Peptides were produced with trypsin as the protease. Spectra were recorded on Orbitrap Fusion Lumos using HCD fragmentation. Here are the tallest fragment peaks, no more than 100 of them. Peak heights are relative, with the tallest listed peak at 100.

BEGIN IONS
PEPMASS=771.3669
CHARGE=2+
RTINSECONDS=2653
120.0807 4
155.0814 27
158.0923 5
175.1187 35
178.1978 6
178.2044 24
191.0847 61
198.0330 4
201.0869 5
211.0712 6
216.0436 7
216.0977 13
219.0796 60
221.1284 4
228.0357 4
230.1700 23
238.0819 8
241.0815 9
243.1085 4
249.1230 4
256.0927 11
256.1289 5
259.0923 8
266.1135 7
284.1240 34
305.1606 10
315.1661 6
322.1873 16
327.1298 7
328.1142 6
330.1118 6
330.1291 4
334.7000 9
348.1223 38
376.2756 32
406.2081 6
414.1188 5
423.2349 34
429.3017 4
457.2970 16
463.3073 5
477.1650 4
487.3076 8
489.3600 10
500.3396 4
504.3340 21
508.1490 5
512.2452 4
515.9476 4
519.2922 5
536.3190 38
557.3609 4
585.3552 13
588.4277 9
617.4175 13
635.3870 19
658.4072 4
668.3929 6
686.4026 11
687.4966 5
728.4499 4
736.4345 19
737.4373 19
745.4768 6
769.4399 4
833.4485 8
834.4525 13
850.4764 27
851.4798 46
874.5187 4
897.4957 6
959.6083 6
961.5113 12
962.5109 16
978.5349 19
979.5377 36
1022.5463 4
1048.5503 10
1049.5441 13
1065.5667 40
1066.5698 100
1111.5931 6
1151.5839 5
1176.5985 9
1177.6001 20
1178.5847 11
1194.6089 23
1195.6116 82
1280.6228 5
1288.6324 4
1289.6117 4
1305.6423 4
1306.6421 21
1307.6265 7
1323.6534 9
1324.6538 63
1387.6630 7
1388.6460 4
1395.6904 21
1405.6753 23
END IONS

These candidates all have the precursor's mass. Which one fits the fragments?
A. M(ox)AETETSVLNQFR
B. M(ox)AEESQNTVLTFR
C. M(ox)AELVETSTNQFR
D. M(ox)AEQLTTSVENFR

Candidate B: M(ox)AEESQNTVLTFR. Tally of matched b and y ions: 6 for A, 14 for B, 6 for C and 7 for D.

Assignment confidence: 0.99
Fragment assignments:
120.0807: Imm-F
155.0814: b2-CH4SO
158.0923: y1-NH3
175.1187: y1
191.0847: a2
219.0796: b2
284.1240: b3-CH4SO
305.1606: y2-NH3
315.1661: int NTV
322.1873: y2
330.1118: b3-H2O
330.1291: int AEE
348.1223: b3
406.2081: y3-NH3
423.2349: y3
477.1650: b4
519.2922: y4-NH3
536.3190: y4
635.3870: y5
736.4345: y6
833.4485: y7-NH3
850.4764: y7
961.5113: y8-NH3
978.5349: y8
1048.5503: y9-NH3
1065.5667: y9
1176.5985: y10-H2O
1194.6089: y10
1305.6423: y11-H2O
1323.6534: y11